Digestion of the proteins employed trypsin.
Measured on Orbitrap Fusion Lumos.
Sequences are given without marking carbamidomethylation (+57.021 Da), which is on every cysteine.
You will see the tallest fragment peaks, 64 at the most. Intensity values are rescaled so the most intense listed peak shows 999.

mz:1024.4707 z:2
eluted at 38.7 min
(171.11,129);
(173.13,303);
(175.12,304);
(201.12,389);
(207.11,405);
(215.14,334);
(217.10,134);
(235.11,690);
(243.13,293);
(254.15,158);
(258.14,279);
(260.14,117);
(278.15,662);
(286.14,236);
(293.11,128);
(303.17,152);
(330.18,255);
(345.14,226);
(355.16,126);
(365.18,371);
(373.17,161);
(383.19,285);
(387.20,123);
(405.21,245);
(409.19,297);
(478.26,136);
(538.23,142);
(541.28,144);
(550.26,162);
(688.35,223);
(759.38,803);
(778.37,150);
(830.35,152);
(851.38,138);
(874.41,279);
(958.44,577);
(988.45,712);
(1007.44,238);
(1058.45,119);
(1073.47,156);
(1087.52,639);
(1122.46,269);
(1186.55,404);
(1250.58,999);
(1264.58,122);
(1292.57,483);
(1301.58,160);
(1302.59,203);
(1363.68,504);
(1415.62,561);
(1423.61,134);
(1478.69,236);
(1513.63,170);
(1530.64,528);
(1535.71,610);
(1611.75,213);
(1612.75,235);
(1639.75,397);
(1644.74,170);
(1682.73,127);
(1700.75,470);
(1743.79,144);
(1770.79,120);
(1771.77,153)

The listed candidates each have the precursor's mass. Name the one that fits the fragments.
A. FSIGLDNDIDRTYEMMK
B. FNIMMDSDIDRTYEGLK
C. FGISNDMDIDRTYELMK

The answer is A.

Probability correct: 99%
Fragment assignments: 278.15 y2 | 409.19 y3 | 538.23 y4 | 958.44 y7 | 1073.47 y8 | 1186.55 y9 | 1301.58 y10 | 1415.62 y11 | 1530.64 y12 | 1700.75 y14 | 235.11 b2 | 405.21 b4 | 1639.75 b14 | 1770.79 b15 | 260.14 y2-H2O | 1513.63 y12-NH3 | 217.10 b2-H2O | 330.18 b3-H2O | 387.20 b4-H2O | 207.11 a2 | 1611.75 a14 | 258.14 int SIG | 286.14 int GLD | 550.26 int RTYE | 1302.59 y10 iso1 | 1612.75 a14 iso1 | 1771.77 b15 iso1
Probable co-eluting peptide: ELASLGDIYVNDAFGTAHR (2+, m/z 1025.00): 175.12 y1 | 243.13 b2 | 541.28 y5 | 688.35 y6 | 759.38 y7 | 874.41 y8 | 988.45 y9 | 1087.52 y10 | 1250.58 y11 | 1478.69 y13 | 1535.71 y14